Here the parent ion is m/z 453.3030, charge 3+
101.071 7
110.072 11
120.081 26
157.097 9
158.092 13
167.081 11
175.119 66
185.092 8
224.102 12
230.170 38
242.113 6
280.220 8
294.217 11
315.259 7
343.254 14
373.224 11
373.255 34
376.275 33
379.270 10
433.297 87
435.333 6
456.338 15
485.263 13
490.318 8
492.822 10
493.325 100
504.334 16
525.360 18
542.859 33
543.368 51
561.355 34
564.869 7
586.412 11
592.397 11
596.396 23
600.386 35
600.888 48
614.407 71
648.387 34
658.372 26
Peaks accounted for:
ion	m/z
y1-NH3	158.092
y1	175.119
cleaved tag	230.170
b1 2+	294.217
y3	373.255
b3 2+	379.270
b5 2+	493.325
b6 2+	542.859
b7 2+	592.397
ID: [+229.1629]-K[+229.1629]LGIDVVR
Confidence: 99%
Modified residues: a TMT 6/10/11-plex tag on the N-terminus and a TMT 6/10/11-plex tag on K1
Mass error: +1.0 ppm
Share of listed intensity explained: 32%
Cleavages seen: 5 of 7
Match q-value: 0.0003
Protein: Choline dehydrogenase (betA, A0ABX6NM91)
Protein positions: 277-284
Stretches of unproven order: L2-G3, I4-D5

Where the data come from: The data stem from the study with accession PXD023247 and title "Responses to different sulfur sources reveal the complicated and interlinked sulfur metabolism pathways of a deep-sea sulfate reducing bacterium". This sample is of Oceanidesulfovibrio marinus origin. Experimental condition: run type: fraction series; strain: CS1; material: cells. For digestion, trypsin was used. Spectra were acquired by HCD fragmentation; the instrument was Q Exactive Plus.